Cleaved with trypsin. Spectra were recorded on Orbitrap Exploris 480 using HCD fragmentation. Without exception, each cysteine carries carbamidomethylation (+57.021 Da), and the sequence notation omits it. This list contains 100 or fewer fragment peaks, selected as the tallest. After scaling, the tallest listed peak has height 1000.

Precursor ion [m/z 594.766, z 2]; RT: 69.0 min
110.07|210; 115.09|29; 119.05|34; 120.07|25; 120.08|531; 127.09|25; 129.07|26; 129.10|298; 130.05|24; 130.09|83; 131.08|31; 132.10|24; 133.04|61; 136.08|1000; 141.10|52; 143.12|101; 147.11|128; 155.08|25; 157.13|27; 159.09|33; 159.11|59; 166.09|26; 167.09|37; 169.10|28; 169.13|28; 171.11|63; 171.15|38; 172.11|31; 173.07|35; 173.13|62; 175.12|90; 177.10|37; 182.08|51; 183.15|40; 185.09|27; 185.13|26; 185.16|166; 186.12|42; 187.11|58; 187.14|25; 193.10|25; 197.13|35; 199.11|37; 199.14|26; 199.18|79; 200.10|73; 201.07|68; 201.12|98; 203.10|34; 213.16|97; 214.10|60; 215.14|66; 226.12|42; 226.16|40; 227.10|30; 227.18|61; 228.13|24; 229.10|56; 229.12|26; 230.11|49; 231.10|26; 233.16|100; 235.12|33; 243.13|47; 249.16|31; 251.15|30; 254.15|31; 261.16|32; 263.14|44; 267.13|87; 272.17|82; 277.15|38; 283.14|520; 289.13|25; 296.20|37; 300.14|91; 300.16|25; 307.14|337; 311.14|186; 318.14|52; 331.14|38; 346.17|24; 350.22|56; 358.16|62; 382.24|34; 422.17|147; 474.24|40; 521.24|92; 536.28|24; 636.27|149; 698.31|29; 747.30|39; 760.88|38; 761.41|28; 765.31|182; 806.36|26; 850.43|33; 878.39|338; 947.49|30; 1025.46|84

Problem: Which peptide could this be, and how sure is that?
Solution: YFLEDVDCK
Assignment confidence: confident, 99%

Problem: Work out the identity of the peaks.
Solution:
Imm-Y 136.08
Imm-F 120.08
a_2+ 283.14
y_7+ 878.39
y_2+ 307.14
y_1-H2O+ 129.10
b_2+ 311.14
y_6+ 765.31
y_5+ 636.27
y_3+ 422.17
y_1+ 147.11
int FL-CO 233.16
y_4+ 521.24
y_8+ 1025.46
y_1-NH3+ 130.09
int LE-CO 215.14
int LED 358.16
Imm-C(cam) 133.04
int LE 243.13
y_6-H2O+ 747.30
int FL 261.16
y_2-H2O+ 289.13